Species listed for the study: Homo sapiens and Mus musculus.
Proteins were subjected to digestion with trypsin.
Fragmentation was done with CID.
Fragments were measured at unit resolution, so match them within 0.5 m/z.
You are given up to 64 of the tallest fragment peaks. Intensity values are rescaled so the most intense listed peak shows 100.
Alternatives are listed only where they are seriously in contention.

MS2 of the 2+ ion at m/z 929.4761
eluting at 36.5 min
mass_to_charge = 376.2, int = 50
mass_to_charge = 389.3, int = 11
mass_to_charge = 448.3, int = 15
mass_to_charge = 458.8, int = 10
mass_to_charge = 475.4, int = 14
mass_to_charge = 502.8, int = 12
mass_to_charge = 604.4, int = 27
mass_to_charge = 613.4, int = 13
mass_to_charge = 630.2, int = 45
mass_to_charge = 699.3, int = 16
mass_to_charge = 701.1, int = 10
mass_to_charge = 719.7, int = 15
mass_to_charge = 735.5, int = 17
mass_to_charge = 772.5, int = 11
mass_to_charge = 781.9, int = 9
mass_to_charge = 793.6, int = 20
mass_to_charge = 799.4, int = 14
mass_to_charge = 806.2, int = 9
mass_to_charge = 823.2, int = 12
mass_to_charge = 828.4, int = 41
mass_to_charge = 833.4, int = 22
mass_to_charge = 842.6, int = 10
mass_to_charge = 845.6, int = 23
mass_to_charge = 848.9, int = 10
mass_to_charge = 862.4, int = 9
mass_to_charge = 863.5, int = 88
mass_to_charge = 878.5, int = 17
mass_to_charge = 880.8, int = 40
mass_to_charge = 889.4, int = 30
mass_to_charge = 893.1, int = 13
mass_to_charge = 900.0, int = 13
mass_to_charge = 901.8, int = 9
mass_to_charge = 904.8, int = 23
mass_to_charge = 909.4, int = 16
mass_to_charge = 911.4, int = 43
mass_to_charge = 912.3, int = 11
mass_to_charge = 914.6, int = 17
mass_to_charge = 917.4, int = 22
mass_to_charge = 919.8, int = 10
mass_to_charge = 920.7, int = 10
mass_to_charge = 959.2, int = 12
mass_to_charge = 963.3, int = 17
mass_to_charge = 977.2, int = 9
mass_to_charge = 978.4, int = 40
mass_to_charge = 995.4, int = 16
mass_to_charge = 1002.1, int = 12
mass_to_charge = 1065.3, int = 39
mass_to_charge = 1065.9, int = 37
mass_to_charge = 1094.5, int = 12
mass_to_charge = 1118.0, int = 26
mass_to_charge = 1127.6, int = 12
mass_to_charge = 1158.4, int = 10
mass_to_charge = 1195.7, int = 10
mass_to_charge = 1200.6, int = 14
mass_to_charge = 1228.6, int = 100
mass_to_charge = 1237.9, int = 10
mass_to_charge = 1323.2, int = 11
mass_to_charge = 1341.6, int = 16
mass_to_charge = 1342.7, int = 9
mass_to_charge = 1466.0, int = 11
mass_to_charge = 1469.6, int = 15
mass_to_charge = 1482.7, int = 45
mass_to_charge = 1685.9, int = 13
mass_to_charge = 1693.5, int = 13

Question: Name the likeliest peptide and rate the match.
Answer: LFQQIYSDGSDEVK[+229.1629]
Posterior probability: 0.99

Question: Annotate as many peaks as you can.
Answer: 376.2 (y1) | 475.4 (y2) | 604.4 (y3) | 719.7 (y4) | 863.5 (y6) | 978.4 (y7) | 1065.3 (y8) | 1228.6 (y9) | 1341.6 (y10) | 1469.6 (y11) | 735.5 (y11^2) | 799.4 (y12^2) | 389.3 (b3) | 630.2 (b5) | 793.6 (b6) | 995.4 (b8) | 1482.7 (b13) | 613.4 (b5-17) | 862.4 (b7-18) | 920.7 (parent-18^2) | 1342.7 (y10 iso1)

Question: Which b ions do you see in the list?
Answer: b3, b5, b6, b8 and b13.